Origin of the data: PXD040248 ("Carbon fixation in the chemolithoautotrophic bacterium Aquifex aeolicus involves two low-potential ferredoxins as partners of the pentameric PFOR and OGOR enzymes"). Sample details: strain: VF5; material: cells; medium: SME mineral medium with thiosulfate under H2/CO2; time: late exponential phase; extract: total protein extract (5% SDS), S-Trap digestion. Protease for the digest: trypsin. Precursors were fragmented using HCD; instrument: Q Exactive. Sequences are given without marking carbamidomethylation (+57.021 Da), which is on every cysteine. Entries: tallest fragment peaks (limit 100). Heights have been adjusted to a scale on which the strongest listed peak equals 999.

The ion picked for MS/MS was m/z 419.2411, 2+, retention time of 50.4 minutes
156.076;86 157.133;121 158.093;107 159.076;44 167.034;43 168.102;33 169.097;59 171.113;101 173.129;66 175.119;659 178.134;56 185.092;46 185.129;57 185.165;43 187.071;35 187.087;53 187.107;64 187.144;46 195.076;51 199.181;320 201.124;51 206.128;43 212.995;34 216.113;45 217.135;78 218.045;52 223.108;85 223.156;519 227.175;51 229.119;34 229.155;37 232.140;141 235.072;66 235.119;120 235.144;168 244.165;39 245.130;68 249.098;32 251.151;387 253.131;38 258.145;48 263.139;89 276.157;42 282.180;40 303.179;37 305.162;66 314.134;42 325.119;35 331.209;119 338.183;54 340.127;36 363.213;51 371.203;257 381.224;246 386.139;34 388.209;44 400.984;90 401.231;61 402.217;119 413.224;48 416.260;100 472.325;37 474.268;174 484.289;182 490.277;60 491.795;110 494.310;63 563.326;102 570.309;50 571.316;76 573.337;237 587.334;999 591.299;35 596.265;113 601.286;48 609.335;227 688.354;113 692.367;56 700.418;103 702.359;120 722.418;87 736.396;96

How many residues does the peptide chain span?
The peptide has 7 residues.

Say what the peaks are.
mz,ion
175.119,y1 +R
490.277,y4 +ALM
587.334,y5 +P
700.418,y6 +L
251.151,b2 +HL
158.093,y1-NH3
402.217,y3-NH3
570.309,y5-NH3
401.231,b4-H2O
223.156,a2
282.180,LPA internal
413.224,PALM internal

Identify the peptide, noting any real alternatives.
HLPALMR
Probability correct: 95%
Probably mixed in: RVDISPTDVEK, 3+, precursor 420.23. Ions: y2 276.157, b3 371.203, b4 484.289, b5 571.316, y5 591.299, y6 688.354